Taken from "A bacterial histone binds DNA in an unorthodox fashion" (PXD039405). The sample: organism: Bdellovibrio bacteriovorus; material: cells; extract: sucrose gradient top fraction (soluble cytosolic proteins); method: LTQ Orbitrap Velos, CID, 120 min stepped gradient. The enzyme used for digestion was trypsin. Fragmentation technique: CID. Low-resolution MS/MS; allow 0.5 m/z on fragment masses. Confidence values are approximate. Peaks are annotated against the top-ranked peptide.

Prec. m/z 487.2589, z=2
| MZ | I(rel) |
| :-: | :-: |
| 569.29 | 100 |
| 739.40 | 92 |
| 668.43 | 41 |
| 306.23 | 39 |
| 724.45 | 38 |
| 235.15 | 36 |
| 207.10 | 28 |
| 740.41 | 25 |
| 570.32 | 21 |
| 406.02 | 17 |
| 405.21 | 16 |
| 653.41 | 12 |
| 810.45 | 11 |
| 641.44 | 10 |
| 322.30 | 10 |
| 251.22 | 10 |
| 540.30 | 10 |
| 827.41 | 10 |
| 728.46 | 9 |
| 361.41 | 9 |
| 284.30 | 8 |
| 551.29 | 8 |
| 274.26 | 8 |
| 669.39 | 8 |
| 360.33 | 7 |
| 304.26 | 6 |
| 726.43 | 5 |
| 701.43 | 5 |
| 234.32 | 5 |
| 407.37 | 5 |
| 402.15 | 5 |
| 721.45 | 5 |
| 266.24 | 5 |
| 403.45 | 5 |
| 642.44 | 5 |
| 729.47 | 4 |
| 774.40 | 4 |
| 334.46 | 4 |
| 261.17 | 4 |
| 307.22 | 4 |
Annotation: 284.30 y2 +HK | 569.29 y5 +TSP | 668.43 y6 +V | 739.40 y7 +A | 810.45 y8 +A | 406.02 y8²⁺ | 235.15 b2 +YA | 306.23 b3 +A | 405.21 b4 +V | 827.41 b8 | 266.24 y2-H2O | 551.29 y5-H2O | 721.45 y7-H2O | 361.41 y7-H2O²⁺ | 207.10 a2 | 570.32 y5 iso1 | 669.39 y6 iso1 | 740.41 y7 iso1
Candidate: YAAVTSPHK 99%
Mods: none | Calculated monoisotopic mass: 972.5029 Da | Error: +0.4 ppm | Share of listed intensity explained: 73% | Bond coverage: 6 of 8 | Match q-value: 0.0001 | Organism: Bdellovibrio bacteriovorus